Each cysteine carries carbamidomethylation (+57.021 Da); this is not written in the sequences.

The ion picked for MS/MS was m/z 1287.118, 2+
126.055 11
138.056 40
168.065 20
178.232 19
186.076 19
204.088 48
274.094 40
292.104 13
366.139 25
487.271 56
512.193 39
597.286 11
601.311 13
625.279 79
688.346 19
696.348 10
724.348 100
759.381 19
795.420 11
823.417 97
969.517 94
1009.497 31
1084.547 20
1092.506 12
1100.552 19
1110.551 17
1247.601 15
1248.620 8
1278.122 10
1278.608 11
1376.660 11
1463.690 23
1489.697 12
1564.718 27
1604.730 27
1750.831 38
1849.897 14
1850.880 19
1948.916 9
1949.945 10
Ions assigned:
m/z 487.271: y4
m/z 601.311: y5
m/z 688.346: y6
m/z 759.381: y7
m/z 969.517: y9
m/z 1084.547: y10
m/z 1247.601: y11
m/z 1376.660: y12
m/z 1463.690: y13
m/z 1564.718: y14
m/z 1750.831: y15
m/z 1849.897: y16
m/z 1948.916: y17
m/z 512.193: b4
m/z 625.279: b5
m/z 724.348: b6
m/z 823.417: b7
m/z 1009.497: b8
m/z 1110.551: b9
m/z 1489.697: b12
m/z 1604.730: b13
m/z 1092.506: b19++
m/z 597.286: a5
m/z 696.348: a6
m/z 795.420: a7
m/z 1278.122: precursor-H2O++
m/z 1278.608: precursor-NH3++
Leading candidate: DMQHLVVWTSEYDPLASNPGWK
Confidence in the match: 99%
Modifications: none
Formula: C117H169N29O35S
Explained intensity: 74%
Bond coverage: 15 of 21
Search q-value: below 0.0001
From protein: Neuroendocrine convertase 1 (Pcsk1, P63239)
Taxon: Mus musculus
Neutral mass: 2572.221 Da
Stretches of unproven order: D1-H4, P14-L15, G20-K22

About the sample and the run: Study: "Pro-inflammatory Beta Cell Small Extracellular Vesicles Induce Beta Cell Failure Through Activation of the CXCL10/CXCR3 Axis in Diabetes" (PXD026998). Biological source: Mus musculus. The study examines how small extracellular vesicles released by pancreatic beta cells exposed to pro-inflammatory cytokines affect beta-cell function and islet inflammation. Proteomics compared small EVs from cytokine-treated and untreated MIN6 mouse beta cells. Proteolysis was carried out with trypsin. MS2 spectra: HCD, acquired on Orbitrap Fusion Lumos.